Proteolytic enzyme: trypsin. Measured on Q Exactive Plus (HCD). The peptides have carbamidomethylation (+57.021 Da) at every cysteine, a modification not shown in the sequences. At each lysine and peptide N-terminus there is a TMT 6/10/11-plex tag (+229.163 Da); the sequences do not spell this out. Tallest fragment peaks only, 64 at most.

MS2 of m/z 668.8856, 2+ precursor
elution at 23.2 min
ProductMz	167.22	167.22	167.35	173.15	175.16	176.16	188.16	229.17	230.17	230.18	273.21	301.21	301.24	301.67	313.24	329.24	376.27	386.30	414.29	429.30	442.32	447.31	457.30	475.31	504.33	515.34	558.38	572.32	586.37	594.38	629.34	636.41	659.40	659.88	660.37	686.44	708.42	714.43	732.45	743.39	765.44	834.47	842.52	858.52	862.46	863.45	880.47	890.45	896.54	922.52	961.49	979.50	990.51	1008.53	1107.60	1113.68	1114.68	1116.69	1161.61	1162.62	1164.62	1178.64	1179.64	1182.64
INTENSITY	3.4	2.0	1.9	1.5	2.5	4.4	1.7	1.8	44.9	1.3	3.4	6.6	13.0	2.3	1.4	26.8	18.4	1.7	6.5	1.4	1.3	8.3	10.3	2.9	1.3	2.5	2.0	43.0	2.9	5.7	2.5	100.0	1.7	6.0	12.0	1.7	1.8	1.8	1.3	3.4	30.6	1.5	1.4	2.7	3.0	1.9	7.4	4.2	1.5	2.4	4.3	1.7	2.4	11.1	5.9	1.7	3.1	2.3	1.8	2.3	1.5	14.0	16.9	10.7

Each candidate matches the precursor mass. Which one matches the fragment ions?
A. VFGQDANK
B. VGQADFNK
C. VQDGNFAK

Option C. The b and y ion matches total 4 for A, 4 for B and 14 for C.

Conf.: firm, 99%
Annotated peaks: cleaved tag (230.17), a1 (301.24), b1 (329.24), y1 (376.27), a2 (429.30), y2 (447.31), b2 (457.30), b3 (572.32), y3 (594.38), b4 (629.34), parent-H2O++ (659.88), parent-NH3++ (660.37), y4 (708.42), b5 (743.39), y5 (765.44), y6-H2O (862.46), y6-NH3 (863.45), y6 (880.47), b6 (890.45), b7 (961.49), y7-H2O (990.51), y7 (1008.53)
Apparently also in the isolation window: AITAQM(+15.99)VK/2 at m/z 668.41, with b2 (414.29), b3 (515.34), b4 (586.37), b5 (714.43), y6 (922.52)